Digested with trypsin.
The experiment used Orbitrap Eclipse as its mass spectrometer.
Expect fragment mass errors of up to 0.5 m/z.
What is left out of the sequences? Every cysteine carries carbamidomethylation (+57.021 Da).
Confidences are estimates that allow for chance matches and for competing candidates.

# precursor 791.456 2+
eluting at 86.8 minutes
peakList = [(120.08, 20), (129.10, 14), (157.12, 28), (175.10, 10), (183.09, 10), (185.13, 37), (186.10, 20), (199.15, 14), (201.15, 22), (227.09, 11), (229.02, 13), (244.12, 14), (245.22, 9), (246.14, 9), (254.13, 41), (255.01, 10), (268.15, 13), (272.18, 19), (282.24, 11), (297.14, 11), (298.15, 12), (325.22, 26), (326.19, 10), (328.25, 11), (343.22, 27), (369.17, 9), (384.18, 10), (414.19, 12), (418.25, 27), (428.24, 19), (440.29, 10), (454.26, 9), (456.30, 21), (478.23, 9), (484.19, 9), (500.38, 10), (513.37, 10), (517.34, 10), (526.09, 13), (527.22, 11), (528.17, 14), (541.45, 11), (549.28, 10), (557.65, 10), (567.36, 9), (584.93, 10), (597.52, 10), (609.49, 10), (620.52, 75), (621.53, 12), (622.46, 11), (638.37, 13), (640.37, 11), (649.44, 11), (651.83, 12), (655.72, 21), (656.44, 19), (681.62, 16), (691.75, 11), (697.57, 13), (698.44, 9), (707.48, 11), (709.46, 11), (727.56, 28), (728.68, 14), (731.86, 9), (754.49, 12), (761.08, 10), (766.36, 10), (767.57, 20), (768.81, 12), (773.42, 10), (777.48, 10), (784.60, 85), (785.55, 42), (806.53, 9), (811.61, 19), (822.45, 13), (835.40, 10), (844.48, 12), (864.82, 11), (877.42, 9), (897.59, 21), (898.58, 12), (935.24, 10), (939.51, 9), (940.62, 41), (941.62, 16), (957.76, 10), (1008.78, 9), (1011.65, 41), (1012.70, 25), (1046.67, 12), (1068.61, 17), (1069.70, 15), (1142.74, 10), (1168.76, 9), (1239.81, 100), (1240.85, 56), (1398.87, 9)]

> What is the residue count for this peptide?
16 residues in total.

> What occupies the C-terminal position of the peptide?
The residue is lysine (K).

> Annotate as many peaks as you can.
418.25,y4+
517.34,y5+ +V
727.56,y7+ +PL
784.60,y8+ +G
897.59,y9+ +I
1011.65,y10+ +N
1142.74,y11+ +M
1239.81,y12+ +P
620.52,y12++
185.13,b2+ +AL
272.18,b3+ +S
343.22,b4+ +A
440.29,b5+ +P
129.10,y1-H2O+
201.15,y2-NH3+
500.38,y5-NH3+
709.46,y7-H2O+
254.13,b3-H2O+
325.22,b4-H2O+
157.12,a2+
244.12,a3+
728.68,y7+ iso1
785.55,y8+ iso1
898.58,y9+ iso1
1012.70,y10+ iso1
1240.85,y12+ iso1

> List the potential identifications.
ALSAPMNIGPLVSLAK (confidence 99%)

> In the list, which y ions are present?
y4, y5, y7, y8, y9, y10, y11 and y12.

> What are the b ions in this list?
b2, b3, b4 and b5.